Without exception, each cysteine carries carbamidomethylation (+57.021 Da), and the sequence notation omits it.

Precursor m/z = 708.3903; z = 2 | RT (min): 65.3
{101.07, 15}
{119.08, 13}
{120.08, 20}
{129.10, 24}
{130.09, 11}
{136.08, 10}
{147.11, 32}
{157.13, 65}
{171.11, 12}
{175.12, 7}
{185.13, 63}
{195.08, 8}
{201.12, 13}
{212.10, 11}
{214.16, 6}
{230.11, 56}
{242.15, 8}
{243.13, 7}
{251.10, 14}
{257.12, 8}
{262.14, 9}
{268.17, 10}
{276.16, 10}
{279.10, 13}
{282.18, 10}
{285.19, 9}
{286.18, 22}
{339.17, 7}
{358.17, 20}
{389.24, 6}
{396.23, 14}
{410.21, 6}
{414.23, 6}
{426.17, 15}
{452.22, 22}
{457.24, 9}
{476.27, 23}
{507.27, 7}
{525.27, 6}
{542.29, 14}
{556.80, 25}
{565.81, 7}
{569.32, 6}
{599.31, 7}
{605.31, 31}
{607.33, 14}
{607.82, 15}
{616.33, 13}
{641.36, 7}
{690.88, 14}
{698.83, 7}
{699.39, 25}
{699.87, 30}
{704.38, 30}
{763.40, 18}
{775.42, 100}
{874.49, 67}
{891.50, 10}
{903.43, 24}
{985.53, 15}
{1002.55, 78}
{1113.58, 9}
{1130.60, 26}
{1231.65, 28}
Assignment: ALTQQVAVESLEK
Est. probability: 99%
Mods: none
Matched intensity: 74%
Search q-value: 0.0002
Source protein: Eukaryotic translation initiation factor 3 subunit A (WBGene00278182, A0A8R1UWG4)
Species: Pristionchus pacificus
Measured neutral mass: 1414.766 Da
Labelled peaks: Imm-Q at 101.07, y1-H2O at 129.10, y1-NH3 at 130.09, y1 at 147.11, a2 at 157.13, VA internal at 171.11, b2 at 185.13, SL internal at 201.12, TQ-H2O internal at 212.10, TQ internal at 230.11, LE internal at 243.13, QQ internal at 257.12, b3-H2O at 268.17, y2 at 276.16, b3 at 286.18, TQQ internal at 358.17, y3 at 389.24, b4-H2O at 396.23, b4 at 414.23, TQQV internal at 457.24, y4 at 476.27, b5-NH3 at 525.27, b5 at 542.29, y10-H2O 2+ at 556.80, y10 2+ at 565.81, y5 at 605.31, y11-H2O 2+ at 607.33, y11-NH3 2+ at 607.82, y11 2+ at 616.33, b6 at 641.36, y6 at 704.38, y7 at 775.42, y8 at 874.49, y9-NH3 at 985.53, y9 at 1002.55, y10-NH3 at 1113.58, y10 at 1130.60, y11 at 1231.65

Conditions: The study's record names Caenorhabditis briggsae and Pristionchus pacificus. The sample: material: whole animals (gravid adults); genotype: wild type; treatment: IgG control (rabbit IgG); time: adult; extract: immunoprecipitation. Proteins were digested with trypsin. The measurements used Q Exactive Plus as the mass spectrometer and HCD for fragmentation.